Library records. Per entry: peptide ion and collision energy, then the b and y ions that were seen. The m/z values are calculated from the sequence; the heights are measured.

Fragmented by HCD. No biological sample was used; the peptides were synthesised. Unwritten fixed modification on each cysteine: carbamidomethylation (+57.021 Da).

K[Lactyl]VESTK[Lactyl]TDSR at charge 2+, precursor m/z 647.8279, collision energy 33
175.119 / 3 (y1+)
262.151 / 22 (y2+)
300.192 / 23 (b2+)
377.178 / 3 (y3+)
429.234 / 11 (b3+)
478.226 / 8 (y4+)
516.266 / 1 (b4+)
678.342 / 9 (y5+)
779.389 / 10 (y6+)
866.421 / 35 (y7+)
995.464 / 100 (y8+)
1094.532 / 19 (y9+)

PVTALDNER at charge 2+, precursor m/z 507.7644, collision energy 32
175.119 / 60 (y1+)
197.128 / 82 (b2+)
298.176 / 14 (b3+)
323.661 / 4 (y5++)
359.180 / 1 (y6++)
409.704 / 1 (y7++)
418.204 / 21 (y3+)
533.231 / 12 (y4+)
646.315 / 20 (y5+)
717.353 / 31 (y6+)
818.400 / 100 (y7+)
917.469 / 18 (y8+)

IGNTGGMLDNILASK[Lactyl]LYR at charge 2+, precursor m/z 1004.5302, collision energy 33
171.113 / 37 (b2+)
175.119 / 100 (y1+)
285.156 / 33 (b3+)
338.182 / 22 (y2+)
386.203 / 22 (b4+)
451.266 / 22 (y3+)
631.287 / 10 (b7+)
651.382 / 12 (y4+)
738.414 / 34 (y5+)
809.452 / 62 (y6+)
859.398 / 9 (b9+)
922.536 / 50 (y7+)
1035.620 / 16 (y8+)
1149.663 / 28 (y9+)
1264.690 / 32 (y10+)
1377.774 / 29 (y11+)

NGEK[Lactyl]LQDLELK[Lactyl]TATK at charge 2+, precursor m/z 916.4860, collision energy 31
147.113 / 68 (y1+)
172.072 / 52 (b2+)
248.160 / 15 (y2+)
301.114 / 80 (b3+)
319.198 / 52 (y3+)
420.245 / 60 (y4+)
501.230 / 94 (b4+)
614.314 / 27 (b5+)
620.361 / 62 (y5+)
666.374 / 2 (y11++)
733.445 / 44 (y6+)
757.391 / 3 (b12++)
843.433 / 8 (b14++)
862.488 / 32 (y7+)
970.484 / 5 (b8+)
975.572 / 34 (y8+)
1090.599 / 65 (y9+)
1218.658 / 100 (y10+)
1331.742 / 54 (y11+)
1531.858 / 14 (y12+)

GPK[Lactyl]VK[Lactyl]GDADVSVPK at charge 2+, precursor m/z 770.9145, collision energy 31
147.113 / 7 (y1+)
155.081 / 7 (b2+)
244.166 / 73 (y2+)
343.234 / 5 (y3+)
355.198 / 100 (b3+)
358.203 / 1 (y7++)
413.719 / 2 (b7++)
430.266 / 11 (y4+)
454.266 / 20 (b4+)
506.751 / 1 (b9++)
529.334 / 7 (y5+)
544.285 / 1 (y10++)
556.285 / 1 (b10++)
593.819 / 1 (y11++)
599.801 / 1 (b11++)
644.361 / 4 (y6+)
654.382 / 10 (b5+)
697.862 / 1 (b13++)
711.404 / 1 (b6+)
715.398 / 4 (y7+)
742.404 / 3 (y13++)
826.430 / 1 (b7+)
830.425 / 2 (y8+)
887.447 / 25 (y9+)
897.468 / 2 (b8+)
1012.495 / 4 (b9+)
1087.563 / 25 (y10+)
1111.563 / 2 (b10+)
1186.631 / 17 (y11+)
1198.595 / 2 (b11+)
1297.663 / 1 (b12+)
1386.747 / 4 (y12+)

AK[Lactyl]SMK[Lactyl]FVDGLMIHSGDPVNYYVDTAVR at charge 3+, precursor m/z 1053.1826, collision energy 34
175.119 / 20 (y1+)
272.160 / 58 (b2+)
274.187 / 2 (y2+)
345.224 / 4 (y3+)
359.193 / 53 (b3+)
412.219 / 2 (y7++)
446.272 / 45 (y4+)
490.233 / 6 (b4+)
561.299 / 11 (y5+)
660.367 / 11 (y6+)
690.349 / 4 (b5+)
823.431 / 15 (y7+)
846.902 / 15 (y15++)
903.444 / 4 (y16++)
968.965 / 3 (y17++)
986.494 / 13 (y8+)
1054.017 / 13 (y19++)
1100.537 / 20 (y9+)
1111.531 / 5 (y20++)
1161.065 / 3 (y21++)
1199.605 / 4 (y10+)
1234.599 / 7 (y22++)
1296.658 / 100 (y11+)
1334.657 / 7 (y23++)
1411.685 / 5 (y12+)
1443.694 / 4 (y25++)
1468.707 / 18 (y13+)
1555.739 / 30 (y14+)
1692.798 / 23 (y15+)
1805.882 / 6 (y16+)
1936.922 / 3 (y17+)

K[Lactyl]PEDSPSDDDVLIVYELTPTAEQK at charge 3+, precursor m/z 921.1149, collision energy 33
147.113 / 11 (y1+)
275.171 / 5 (y2+)
404.214 / 2 (y3+)
475.251 / 4 (y4+)
576.299 / 3 (y5+)
629.260 / 10 (b11++)
673.352 / 28 (y6+)
685.802 / 8 (b12++)
742.344 / 4 (b13++)
774.399 / 15 (y7+)
813.362 / 3 (b7+)
887.483 / 9 (y8+)
1016.526 / 7 (y9+)
1018.507 / 4 (y18++)
1158.443 / 22 (b10+)
1179.565 / 100 (b21++)
1257.512 / 21 (b11+)
1370.596 / 20 (b12+)